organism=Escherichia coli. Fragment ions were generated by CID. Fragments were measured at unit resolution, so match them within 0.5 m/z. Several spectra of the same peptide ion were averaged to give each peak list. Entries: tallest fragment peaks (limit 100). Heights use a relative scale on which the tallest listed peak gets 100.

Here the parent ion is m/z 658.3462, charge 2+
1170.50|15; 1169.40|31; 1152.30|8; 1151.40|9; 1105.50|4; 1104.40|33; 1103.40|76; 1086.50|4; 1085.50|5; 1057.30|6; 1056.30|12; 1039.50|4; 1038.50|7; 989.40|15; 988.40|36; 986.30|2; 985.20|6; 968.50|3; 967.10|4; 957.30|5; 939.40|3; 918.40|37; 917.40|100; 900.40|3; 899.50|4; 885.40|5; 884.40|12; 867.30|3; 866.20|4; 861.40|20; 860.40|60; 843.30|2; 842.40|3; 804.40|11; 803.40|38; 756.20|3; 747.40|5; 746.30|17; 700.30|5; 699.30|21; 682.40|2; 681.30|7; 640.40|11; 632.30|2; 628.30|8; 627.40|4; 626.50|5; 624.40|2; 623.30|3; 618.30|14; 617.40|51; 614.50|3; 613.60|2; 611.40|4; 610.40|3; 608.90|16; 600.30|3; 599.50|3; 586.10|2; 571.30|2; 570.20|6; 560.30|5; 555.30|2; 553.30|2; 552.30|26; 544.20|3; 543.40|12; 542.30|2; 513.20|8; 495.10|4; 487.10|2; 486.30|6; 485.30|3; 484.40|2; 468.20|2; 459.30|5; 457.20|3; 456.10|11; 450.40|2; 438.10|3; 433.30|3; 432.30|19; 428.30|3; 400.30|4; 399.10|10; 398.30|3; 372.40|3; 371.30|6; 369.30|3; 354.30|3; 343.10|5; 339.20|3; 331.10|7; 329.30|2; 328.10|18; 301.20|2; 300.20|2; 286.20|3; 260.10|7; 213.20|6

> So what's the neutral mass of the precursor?
Applying (m/z − 1.00728) × 2 yields 1314.678 Da.

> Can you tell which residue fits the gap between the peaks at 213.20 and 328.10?
The two peaks differ by 114.90; this matches aspartate (D), residue mass 115.03.

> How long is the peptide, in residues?
14 residues.

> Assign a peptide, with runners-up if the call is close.
* VLDAGGGEGQTAIK	firm

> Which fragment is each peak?
213.20: b2, 260.10: y2, 300.20: a3, 328.10: b3, 331.10: y3, 399.10: b4, 400.30: b4 isotope, 432.30: y4, 433.30: y4 isotope, 438.10: b5-H2O, 456.10: b5, 457.20: b5 isotope, 513.20: b6, 543.40: y12-H2O++ or y5-NH3, 552.30: b7-H2O or y12++, 560.30: y5, 570.20: b7, 571.30: b7 isotope, 608.90: y13++, 617.40: y6, 618.30: y6 isotope, 681.30: b8-H2O, 682.40: b8-H2O isotope, 699.30: b8, 700.30: b8 isotope, 746.30: y7, 747.40: y7 isotope, 756.20: b9, 803.40: y8, 804.40: y8 isotope, 842.40: y9-H2O, 860.40: y9, 861.40: y9 isotope, 884.40: b10, 885.40: b10 isotope, 917.40: y10, 918.40: y10 isotope, 988.40: y11, 989.40: y11 isotope, 1038.50: b12-H2O, 1056.30: b12, 1057.30: b12 isotope, 1085.50: y12-H2O, 1103.40: y12, 1104.40: y12 isotope, 1151.40: b13-H2O, 1152.30: b13-H2O isotope, 1169.40: b13, 1170.50: b13 isotope